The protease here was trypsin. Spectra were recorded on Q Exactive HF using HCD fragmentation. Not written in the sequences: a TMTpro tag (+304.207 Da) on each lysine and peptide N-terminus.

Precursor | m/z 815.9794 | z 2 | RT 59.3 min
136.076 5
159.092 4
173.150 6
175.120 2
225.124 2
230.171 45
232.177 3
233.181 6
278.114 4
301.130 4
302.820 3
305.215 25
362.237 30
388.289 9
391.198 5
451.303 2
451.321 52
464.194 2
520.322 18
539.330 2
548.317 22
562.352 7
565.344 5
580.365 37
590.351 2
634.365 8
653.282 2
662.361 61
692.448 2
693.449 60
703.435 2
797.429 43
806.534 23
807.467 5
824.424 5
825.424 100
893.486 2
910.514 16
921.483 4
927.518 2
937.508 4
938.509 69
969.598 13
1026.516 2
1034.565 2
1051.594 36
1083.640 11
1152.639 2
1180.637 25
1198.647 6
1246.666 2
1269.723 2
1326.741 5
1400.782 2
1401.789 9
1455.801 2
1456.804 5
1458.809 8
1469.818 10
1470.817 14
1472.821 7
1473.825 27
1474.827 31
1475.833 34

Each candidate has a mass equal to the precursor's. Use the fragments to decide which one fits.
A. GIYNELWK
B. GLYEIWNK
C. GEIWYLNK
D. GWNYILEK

Candidate D: GWNYILEK. For the b and y ions, the match counts are 4 for A, 4 for B, 4 for C and 14 for D.

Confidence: 0.99
Marked peaks:
451.321 → y1 +K
580.365 → y2 +E
693.449 → y3 +L
806.534 → y4 +I
969.598 → y5 +Y
1083.640 → y6 +N
1269.723 → y7 +W
362.237 → b1 +G
548.317 → b2 +W
662.361 → b3 +N
825.424 → b4 +Y
938.509 → b5 +I
1051.594 → b6 +L
1180.637 → b7 +E
562.352 → y2-H2O
921.483 → b5-NH3
1034.565 → b6-NH3
520.322 → a2
634.365 → a3
797.429 → a4
910.514 → a5
1152.639 → a7
807.467 → precursor-NH3++
278.114 → int(NY)
301.130 → int(WN)
391.198 → int(NYI)
464.194 → int(WNY)
136.076 → Y immonium
159.092 → W immonium
305.215 → intact tag